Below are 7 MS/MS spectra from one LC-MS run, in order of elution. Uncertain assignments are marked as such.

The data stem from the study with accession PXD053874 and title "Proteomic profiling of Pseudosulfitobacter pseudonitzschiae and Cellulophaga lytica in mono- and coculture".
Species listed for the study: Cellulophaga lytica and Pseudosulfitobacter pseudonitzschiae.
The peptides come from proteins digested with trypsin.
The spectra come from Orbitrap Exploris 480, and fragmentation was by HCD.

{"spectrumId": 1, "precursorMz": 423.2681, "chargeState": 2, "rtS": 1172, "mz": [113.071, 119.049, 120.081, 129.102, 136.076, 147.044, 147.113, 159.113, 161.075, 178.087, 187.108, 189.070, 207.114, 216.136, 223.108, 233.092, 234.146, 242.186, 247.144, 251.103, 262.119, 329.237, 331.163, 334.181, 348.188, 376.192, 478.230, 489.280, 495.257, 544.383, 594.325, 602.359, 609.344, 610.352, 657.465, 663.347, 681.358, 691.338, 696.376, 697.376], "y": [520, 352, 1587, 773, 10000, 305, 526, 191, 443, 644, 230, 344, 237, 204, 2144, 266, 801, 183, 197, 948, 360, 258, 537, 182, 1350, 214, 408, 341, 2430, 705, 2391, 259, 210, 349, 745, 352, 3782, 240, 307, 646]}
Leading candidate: GMLGVLKK (probable)
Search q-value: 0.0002 | From protein: Helicase HerA-like C-terminal domain-containing protein (Celly_2192, F0RF38) | Organism: Cellulophaga lytica | Residues the ladder does not order: G1-M2, G4-K7
Peak assignments: 129.102 y1-H2O | 147.113 y1 | 161.075 a2 | 189.070 b2 | 329.237 y6^2+ | 544.383 y5 | 657.465 y6
Apparently also in the isolation window: YSVFNSK, 2+, precursor 422.71. Ions: 234.146 y2 | 251.103 b2 | 348.188 y3 | 495.257 y4 | 594.325 y5 | 681.358 y6

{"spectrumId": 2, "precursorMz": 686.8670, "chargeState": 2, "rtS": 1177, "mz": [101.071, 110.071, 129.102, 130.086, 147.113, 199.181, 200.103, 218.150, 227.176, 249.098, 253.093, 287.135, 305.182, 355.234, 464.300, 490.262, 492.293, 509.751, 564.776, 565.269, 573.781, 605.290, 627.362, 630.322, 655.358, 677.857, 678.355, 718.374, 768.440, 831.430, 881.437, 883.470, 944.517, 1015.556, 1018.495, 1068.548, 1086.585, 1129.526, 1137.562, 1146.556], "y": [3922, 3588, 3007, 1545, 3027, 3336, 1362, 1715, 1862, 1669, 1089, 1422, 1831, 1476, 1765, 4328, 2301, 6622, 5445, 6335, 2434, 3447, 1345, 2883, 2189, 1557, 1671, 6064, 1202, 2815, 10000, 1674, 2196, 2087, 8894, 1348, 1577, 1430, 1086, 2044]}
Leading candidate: TGQAAINLTAEQR (probable)
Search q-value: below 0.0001 | From protein: OmpA/MotB domain protein (Celly_1129, F0RFK9) | Organism: Cellulophaga lytica | Residues the ladder does not order: T1-Q3, N7-R13
Peak assignments: 101.071 imm. Q | 287.135 b3 | 677.857 p-H2O^2+ | 678.355 p-NH3^2+ | 831.430 y7 | 944.517 y8 | 1015.556 y9 | 1086.585 y10

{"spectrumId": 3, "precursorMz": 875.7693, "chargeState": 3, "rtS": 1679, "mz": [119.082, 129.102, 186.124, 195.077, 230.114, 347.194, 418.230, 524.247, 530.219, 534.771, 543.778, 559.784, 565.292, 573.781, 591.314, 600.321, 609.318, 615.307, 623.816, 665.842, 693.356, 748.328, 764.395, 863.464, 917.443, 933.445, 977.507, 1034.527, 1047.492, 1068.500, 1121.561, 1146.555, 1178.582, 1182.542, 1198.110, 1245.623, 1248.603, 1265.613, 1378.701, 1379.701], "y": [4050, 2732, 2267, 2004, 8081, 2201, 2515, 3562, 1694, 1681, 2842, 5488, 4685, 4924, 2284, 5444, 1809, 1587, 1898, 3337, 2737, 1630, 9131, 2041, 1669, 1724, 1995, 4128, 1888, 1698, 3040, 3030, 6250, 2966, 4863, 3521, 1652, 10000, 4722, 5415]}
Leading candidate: HFRPLYNGTLMINSGFDKESGNK (possible)
Peak assignments: 129.102 y1-H2O | 534.771 b9-H2O^2+ | 543.778 b9^2+ | 591.314 b10-H2O^2+ | 600.321 b10^2+ | 665.842 b11^2+ | 1068.500 y10 | 1182.542 y11

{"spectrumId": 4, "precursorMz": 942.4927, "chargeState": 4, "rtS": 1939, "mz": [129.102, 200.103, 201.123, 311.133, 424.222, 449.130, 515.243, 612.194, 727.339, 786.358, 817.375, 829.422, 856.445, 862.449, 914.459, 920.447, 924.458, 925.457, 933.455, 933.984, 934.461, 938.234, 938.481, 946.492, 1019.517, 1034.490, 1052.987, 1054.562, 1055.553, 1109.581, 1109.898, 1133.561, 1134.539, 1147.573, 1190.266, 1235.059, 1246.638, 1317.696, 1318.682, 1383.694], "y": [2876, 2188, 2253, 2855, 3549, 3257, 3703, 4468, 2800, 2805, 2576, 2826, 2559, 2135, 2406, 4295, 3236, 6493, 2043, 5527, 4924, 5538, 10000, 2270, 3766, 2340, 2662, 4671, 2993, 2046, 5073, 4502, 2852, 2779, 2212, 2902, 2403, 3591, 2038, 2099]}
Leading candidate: QAGALYDLVAPSKDATKPVGEWNTTVITINHNTNK (possible)
Peak assignments: 129.102 y1-H2O | 200.103 b2 | 311.133 b4-NH3 | 424.222 b5-NH3 | 727.339 y6 | 856.445 b17-H2O^2+ | 914.459 b9-NH3 | 924.458 y8-NH3 | 938.234 p-NH3^4+ | 938.481 p-NH3^4+ isotope | 1019.517 y18^2+ | 1054.562 y9 | 1109.581 y30^3+

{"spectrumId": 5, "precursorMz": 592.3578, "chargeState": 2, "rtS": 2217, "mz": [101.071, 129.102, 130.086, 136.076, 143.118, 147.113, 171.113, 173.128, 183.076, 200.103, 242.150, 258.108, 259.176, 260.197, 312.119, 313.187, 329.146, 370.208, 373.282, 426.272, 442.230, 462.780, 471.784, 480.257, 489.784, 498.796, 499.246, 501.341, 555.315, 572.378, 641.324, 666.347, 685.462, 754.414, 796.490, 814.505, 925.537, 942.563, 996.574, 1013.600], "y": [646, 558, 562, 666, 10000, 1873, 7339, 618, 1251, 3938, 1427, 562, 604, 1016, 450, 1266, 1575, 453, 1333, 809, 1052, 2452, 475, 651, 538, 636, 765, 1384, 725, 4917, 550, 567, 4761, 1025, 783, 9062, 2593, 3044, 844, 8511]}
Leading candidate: AVAQEIAQLIK (confident)
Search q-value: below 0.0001 | From protein: Glucosamine-6-phosphate deaminase (Celly_2044, F0RDV5) | Organism: Cellulophaga lytica | Residues the ladder does not order: A1-V2
Peak assignments: 101.071 imm. Q | 129.102 y1-H2O | 130.086 y1-NH3 | 143.118 a2 | 147.113 y1 | 171.113 b2 | 200.103 int(AQ) | 242.150 b3 | 258.108 int(QE) | 260.197 y2 | 313.187 int(IAQ) | 329.146 int(AQE) | 370.208 b4 | 373.282 y3 | 426.272 int(IAQL) | 442.230 int(AQEI) | 462.780 y8-H2O^2+ | 471.784 y8^2+ | 501.341 y4 | 572.378 y5 | 666.347 b7-NH3 | 685.462 y6 | 796.490 y7-H2O | 814.505 y7 | 925.537 y8-NH3 | 942.563 y8 | 996.574 y9-NH3 | 1013.600 y9

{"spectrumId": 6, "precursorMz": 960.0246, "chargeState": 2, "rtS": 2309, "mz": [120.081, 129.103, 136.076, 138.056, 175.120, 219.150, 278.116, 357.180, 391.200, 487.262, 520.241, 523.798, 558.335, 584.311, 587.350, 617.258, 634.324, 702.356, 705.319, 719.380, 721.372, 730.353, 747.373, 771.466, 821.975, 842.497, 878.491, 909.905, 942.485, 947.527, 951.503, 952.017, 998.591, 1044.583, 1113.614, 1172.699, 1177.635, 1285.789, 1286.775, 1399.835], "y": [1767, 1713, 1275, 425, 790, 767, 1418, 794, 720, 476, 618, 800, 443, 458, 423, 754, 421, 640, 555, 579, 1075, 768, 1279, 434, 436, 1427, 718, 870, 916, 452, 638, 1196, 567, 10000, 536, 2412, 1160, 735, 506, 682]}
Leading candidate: YNLENLKPLISFGASPR (confident)
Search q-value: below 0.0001 | From protein: ATPase associated with various cellular activities AAA_3 (Celly_1139, F0RFL9) | Organism: Cellulophaga lytica | Residues the ladder does not order: N5-L6, G13-P16
Peak assignments: 120.081 imm. F | 136.076 imm. Y | 175.120 y1 | 278.116 b2 | 357.180 int(NLE) | 391.200 b3 | 487.262 y5 | 520.241 b4 | 617.258 b5-NH3 | 634.324 y6 | 719.380 a6 | 721.372 y7 | 730.353 b6-NH3 | 747.373 b6 | 878.491 y16^2+ | 947.527 y9 | 951.503 p-NH3^2+ | 1044.583 y10 | 1172.699 y11

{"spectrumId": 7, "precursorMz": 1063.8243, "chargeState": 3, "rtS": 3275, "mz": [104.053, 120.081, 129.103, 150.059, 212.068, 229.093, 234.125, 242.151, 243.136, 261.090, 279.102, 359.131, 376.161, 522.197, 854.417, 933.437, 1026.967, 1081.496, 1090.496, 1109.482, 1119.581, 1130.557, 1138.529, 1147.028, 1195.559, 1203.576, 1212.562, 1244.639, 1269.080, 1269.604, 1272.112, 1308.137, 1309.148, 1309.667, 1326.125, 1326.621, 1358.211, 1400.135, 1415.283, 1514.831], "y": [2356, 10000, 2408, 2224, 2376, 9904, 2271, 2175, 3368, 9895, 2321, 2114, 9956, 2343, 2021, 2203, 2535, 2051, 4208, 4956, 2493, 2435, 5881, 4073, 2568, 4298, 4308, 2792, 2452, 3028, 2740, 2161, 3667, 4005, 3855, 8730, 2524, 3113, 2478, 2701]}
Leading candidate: NNFYGTQFHPEKSSEVGEQILMNFLEM (probable)
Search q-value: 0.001 | From protein: Imidazole glycerol phosphate synthase subunit HisH (hisH, F0RCP0) | Organism: Cellulophaga lytica | Residues the ladder does not order: Y4-H9, P10-V16, G17-Q19, F24-L25
Peak assignments: 104.053 imm. M | 120.081 imm. F | 150.059 y1 | 212.068 b2-NH3 | 229.093 b2 | 242.151 int(QI) | 243.136 int(LE) | 261.090 y2-H2O | 279.102 y2 | 359.131 b3-NH3 | 376.161 b3 | 522.197 b4-NH3 | 933.437 b16^2+ | 1081.496 b19-H2O^2+ | 1090.496 b19^2+ | 1109.482 b9 | 1138.529 b20-NH3^2+ | 1147.028 b20^2+ | 1203.576 b21^2+ | 1269.080 b22^2+ | 1326.125 b23^2+ | 1326.621 b23^2+ isotope